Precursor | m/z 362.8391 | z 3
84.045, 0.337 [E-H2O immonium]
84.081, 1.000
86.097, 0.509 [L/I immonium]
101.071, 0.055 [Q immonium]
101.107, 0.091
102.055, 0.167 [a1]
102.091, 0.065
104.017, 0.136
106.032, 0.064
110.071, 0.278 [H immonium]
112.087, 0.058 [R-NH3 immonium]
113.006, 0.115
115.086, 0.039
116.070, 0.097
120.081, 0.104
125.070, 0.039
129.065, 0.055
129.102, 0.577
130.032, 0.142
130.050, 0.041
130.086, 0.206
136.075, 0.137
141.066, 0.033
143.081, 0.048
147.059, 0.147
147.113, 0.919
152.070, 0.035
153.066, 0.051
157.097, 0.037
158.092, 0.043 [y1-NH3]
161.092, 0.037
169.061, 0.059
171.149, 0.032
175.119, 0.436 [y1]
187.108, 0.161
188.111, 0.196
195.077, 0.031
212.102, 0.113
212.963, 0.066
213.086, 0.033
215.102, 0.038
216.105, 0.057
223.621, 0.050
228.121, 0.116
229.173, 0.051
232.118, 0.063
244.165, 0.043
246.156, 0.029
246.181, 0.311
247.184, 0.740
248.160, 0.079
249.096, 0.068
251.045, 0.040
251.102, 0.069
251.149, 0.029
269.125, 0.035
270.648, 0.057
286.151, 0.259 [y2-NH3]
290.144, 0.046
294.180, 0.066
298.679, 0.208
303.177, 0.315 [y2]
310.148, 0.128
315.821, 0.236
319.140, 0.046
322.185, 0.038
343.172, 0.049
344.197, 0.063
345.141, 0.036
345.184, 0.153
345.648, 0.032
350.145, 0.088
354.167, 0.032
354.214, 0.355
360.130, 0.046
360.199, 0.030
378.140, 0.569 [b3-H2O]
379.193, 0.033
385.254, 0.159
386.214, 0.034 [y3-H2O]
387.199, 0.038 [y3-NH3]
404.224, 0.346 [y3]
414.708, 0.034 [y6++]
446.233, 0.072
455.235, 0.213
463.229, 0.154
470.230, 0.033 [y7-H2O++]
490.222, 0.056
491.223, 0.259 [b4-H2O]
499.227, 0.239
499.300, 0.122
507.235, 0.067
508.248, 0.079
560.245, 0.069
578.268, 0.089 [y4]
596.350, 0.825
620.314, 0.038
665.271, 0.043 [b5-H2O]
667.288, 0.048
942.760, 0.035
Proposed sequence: EEHLC[Propionamide]TQR
How sure: confident
Close rivals: none in contention
Modified residues: propionamide on C5
Chemical formula: C43H71N15O16S
Calculated mass: 1085.4924 Da
Mass error: +2.8 ppm
Explained intensity: 27%
Cleavages seen: 5 of 7
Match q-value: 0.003
Order taken from the database: H3-L4

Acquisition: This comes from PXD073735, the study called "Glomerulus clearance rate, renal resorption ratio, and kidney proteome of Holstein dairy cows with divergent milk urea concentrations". Organism of origin: Bos taurus. Recorded for this sample: strain: German Holstein; material: kidney cortex and medulla; medium: total mixed ration, 15% crude protein. Digestion of the proteins employed trypsin. Data acquired on Q Exactive HF.